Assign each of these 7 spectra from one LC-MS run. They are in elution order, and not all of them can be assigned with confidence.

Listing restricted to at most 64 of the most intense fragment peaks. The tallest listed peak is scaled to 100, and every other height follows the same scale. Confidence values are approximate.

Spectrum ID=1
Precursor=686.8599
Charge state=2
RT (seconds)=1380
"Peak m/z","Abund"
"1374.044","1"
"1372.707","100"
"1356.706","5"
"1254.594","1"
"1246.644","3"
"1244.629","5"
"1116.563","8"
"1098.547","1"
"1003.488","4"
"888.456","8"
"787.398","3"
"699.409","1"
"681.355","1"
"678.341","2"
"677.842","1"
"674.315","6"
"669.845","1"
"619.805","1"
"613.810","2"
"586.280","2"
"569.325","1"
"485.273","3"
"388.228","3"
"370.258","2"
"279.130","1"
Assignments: [(388.228, "y(3)"), (674.315, "y(6)"), (787.398, "y(7)"), (888.456, "y(8)"), (1003.488, "y(9)"), (1116.563, "y(10)"), (1244.629, "y(11)"), (485.273, "b(4)"), (699.409, "b(6)"), (1098.547, "y(10)-H2O"), (613.810, "y(11)-H2O^2"), (678.341, "p-NH3^2")]
Proposed peptide: KQLDTLGNDK(+27.99)GR (90%)

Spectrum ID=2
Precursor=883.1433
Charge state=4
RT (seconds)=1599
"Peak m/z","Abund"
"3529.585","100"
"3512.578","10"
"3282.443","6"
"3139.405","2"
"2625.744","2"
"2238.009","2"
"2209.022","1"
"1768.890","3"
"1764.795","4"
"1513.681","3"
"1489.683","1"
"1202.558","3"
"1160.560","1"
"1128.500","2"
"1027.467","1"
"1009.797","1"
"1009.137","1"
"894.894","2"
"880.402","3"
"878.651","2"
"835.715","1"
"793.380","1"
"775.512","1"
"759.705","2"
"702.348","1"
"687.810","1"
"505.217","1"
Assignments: [(793.380, "y(8)"), (880.402, "y(9)"), (1027.467, "y(10)"), (1128.500, "y(11)"), (1009.137, "y(29)^3"), (505.217, "b(5)"), (1202.558, "b(12)"), (687.810, "b(14)^2"), (894.894, "b(18)^2"), (3282.443, "b(32)"), (878.651, "p-H2O^4")]
Proposed peptide: SSSKDSRPSQAAGDNQGDEAK(+27.99)EQTFSGGTSQDTK (35%)

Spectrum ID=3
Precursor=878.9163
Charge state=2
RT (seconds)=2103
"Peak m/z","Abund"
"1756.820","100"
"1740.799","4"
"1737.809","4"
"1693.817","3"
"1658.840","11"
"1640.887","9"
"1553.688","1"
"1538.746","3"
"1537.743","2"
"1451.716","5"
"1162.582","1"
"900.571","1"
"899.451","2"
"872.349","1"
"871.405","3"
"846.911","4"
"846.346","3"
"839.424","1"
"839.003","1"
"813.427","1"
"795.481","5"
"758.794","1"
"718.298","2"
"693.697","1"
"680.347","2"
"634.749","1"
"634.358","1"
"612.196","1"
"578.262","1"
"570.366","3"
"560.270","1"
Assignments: [(570.366, "y(5)"), (795.481, "y(7)"), (1162.582, "y(10)"), (1451.716, "y(13)"), (1538.746, "y(14)"), (846.911, "p-CH4SO^2"), (1756.820, "p")]
Proposed peptide: AM(+15.99)STTSISS(+79.97)PQPGKLR (70%) or AM(+15.99)STTSIS(+79.97)SPQPGKLR (10%)
These differ only in where the modification sits.

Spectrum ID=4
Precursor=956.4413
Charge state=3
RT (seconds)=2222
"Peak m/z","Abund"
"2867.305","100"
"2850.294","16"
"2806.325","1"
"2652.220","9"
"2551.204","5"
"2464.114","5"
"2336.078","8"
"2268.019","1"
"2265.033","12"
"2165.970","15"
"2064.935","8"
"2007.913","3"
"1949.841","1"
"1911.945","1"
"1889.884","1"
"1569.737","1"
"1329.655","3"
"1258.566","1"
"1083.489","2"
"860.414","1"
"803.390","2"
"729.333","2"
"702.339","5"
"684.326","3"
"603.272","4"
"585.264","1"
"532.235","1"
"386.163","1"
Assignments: nothing assigned
Proposed peptide: no reliable match

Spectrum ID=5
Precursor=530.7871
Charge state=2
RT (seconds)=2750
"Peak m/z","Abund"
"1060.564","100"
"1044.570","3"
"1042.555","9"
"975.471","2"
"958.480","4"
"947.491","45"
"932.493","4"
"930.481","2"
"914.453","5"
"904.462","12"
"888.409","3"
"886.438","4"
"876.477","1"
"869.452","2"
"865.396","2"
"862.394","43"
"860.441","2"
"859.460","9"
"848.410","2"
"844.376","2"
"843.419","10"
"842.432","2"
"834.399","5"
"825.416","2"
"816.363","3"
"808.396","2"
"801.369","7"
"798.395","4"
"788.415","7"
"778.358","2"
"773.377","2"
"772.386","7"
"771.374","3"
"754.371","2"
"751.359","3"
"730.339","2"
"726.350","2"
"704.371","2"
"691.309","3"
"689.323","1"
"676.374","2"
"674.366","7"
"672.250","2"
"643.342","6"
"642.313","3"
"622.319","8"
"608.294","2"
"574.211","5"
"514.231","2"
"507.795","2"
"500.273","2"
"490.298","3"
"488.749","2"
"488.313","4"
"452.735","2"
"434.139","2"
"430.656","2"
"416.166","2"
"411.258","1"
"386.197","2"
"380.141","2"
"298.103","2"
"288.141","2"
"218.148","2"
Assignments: [(218.148, "y(2)"), (622.319, "y(6)"), (751.359, "y(7)"), (834.399, "y(8)"), (947.491, "y(9)"), (643.342, "b(6)"), (772.386, "b(7)"), (843.419, "b(8)"), (914.453, "b(9)"), (754.371, "b(7)-H2O"), (825.416, "b(8)-H2O"), (1060.564, "p")]
Proposed peptide: IIT(-18.01)EGFEAAK (85%)

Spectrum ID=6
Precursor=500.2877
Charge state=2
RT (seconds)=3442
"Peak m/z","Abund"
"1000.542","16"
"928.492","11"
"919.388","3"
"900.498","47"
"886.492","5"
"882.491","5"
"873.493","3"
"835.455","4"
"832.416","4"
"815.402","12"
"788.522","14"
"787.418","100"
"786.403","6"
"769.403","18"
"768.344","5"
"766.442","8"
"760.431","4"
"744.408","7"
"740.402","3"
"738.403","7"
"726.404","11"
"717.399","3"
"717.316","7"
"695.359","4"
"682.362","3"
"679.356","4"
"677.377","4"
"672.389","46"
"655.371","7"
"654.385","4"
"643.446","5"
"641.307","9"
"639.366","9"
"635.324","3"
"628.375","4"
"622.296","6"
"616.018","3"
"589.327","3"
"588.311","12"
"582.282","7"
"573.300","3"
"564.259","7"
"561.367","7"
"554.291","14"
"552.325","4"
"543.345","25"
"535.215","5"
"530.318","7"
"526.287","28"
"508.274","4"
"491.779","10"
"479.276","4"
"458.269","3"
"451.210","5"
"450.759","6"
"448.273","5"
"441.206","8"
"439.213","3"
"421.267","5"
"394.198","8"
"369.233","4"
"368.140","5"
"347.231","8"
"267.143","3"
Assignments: [(347.231, "y(3)"), (448.273, "y(4)"), (561.367, "y(5)"), (672.389, "y(6)"), (787.418, "y(7)"), (900.498, "y(8)"), (450.759, "y(8)^2"), (439.213, "b(4)"), (766.442, "b(7)"), (543.345, "y(5)-H2O"), (654.385, "y(6)-H2O"), (655.371, "y(6)-NH3"), (769.403, "y(7)-H2O"), (882.491, "y(8)-H2O"), (835.455, "b(8)-H2O"), (491.779, "p-NH3^2")]
Proposed peptide: VLDE(-18.01)LTLSK (80%) or VLDELT(-18.01)LSK (5%)
These differ only in where the modification sits.

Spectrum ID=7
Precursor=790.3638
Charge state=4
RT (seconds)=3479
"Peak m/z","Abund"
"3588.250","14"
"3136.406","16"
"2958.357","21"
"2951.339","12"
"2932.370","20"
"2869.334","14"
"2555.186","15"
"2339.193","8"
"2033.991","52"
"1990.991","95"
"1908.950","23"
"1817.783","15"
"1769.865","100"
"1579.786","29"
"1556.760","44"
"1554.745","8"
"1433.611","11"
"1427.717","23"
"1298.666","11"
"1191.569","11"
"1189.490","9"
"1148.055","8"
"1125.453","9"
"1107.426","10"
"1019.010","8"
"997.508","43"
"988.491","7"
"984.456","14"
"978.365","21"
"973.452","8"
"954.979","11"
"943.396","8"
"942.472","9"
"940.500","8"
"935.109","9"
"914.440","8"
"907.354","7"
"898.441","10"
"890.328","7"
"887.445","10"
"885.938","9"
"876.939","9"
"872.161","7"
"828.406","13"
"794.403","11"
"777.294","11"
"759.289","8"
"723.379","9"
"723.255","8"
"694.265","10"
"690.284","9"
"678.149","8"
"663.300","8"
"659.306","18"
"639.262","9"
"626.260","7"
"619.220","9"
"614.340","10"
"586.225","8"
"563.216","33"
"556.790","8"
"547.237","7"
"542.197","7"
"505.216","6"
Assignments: nothing assigned
Proposed peptide: none found

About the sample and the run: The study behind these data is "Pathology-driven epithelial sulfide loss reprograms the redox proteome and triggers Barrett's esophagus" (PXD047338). The material is from Homo sapiens. The study examines protein persulfidation and total proteome changes in esophageal epithelium across healthy squamous, reflux-exposed (GERD) and metaplastic (Barrett's esophagus) tissue from patients. Experimental models altering hydrogen sulfide levels are also used. Conditions of this sample: material: esophageal biopsy. Protease for the digest: trypsin. The instrument in this experiment was timsTOF Pro 2.